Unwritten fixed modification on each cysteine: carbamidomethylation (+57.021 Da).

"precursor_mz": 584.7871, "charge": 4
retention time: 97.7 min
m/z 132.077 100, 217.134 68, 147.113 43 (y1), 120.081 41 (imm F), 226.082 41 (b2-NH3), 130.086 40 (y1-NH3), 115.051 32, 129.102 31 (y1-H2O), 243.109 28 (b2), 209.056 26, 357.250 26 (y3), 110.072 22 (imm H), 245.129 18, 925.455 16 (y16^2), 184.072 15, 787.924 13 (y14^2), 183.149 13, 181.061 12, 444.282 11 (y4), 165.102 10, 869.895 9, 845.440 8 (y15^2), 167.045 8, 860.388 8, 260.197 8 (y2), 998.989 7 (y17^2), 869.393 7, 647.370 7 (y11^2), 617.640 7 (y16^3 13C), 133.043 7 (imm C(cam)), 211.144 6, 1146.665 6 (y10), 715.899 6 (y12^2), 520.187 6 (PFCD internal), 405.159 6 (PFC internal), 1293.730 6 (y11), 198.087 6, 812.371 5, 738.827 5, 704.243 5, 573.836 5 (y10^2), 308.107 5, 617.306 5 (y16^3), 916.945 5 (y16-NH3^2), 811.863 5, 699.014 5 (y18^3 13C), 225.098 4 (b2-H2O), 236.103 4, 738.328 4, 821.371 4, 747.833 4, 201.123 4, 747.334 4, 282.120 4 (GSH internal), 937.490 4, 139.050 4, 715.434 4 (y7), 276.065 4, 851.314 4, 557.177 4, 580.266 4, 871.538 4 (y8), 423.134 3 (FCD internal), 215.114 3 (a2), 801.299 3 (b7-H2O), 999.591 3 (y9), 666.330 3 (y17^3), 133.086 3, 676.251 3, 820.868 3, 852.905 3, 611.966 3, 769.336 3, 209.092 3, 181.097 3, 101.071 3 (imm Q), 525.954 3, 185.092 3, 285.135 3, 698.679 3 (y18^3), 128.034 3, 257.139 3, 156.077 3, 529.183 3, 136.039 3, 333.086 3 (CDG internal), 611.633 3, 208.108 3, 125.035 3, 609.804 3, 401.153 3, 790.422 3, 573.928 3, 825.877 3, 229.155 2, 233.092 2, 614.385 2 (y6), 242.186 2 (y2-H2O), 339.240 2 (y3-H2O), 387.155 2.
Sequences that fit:
* NQPFCDGSHFFQRTGLSPLK - 0.99
Molecular formula: C104H154N30O30S
Calculated mass: 2335.1168 Da
Bonds covered: 16 of 19
Protein: CDGSH iron-sulfur domain-containing protein 3, mitochondrial (Cisd3, B1AR13)
Protein's organism: Mus musculus
Observed mass: 2335.119 Da

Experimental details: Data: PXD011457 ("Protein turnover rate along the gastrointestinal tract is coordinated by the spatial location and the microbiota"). Material from Mus musculus was analysed. Sample conditions: fraction: SAX fraction pH 11. Proteolysis: trypsin. Fragmentation type: HCD.